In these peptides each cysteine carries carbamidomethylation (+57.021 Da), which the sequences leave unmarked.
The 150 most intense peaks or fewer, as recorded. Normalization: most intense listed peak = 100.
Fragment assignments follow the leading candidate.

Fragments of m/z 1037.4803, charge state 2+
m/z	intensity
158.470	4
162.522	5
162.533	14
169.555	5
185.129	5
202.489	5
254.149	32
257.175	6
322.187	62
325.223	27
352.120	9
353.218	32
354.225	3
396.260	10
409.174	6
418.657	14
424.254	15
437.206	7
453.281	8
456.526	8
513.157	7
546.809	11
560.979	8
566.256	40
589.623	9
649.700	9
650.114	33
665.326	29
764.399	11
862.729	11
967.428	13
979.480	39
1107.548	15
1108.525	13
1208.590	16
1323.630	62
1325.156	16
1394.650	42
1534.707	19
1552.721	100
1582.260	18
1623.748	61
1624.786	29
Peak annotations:
322.187: y2
437.206: y3
566.256: y4
665.326: y5
764.399: y6
979.480: y8
1107.548: y9
1208.590: y10
1323.630: y11
1394.650: y12
1552.721: y14
1623.748: y15
185.129: b2
352.120: b3
967.428: b10
1534.707: y14-H2O
254.149: b3-H3PO4
353.218: b4-H3PO4
424.254: b5-H3PO4
354.225: b4-H3PO4 13C
Ranked matches:
1. ALS(ph)VAGTADTQSQVVEDFR, 99%
Modifications: phosphorylation on S3
Formula: C84H137N24O35P
Calculated mass: 2072.9416 Da
Precursor error: +2.2 ppm
Explained intensity: 69%
Bonds covered: 14 of 18
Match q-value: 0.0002
Protein: Phosphatidylinositol 4,5-bisphosphate 5-phosphatase A (inpp5jb, A0A6P6P3Q0)
Residues: 151-169
Observed mass: 2072.946 Da
Order not shown by the fragments: A1-L2, G6-T7, S12-Q13, F18-R19

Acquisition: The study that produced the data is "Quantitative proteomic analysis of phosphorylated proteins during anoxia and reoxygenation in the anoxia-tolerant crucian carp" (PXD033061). The sample was prepared from Carassius carassius. Sample conditions: material: brain; extract: phosphopeptides (TiO2 enrichment). Proteins were subjected to digestion with trypsin. Tandem mass spectra were obtained on Q Exactive.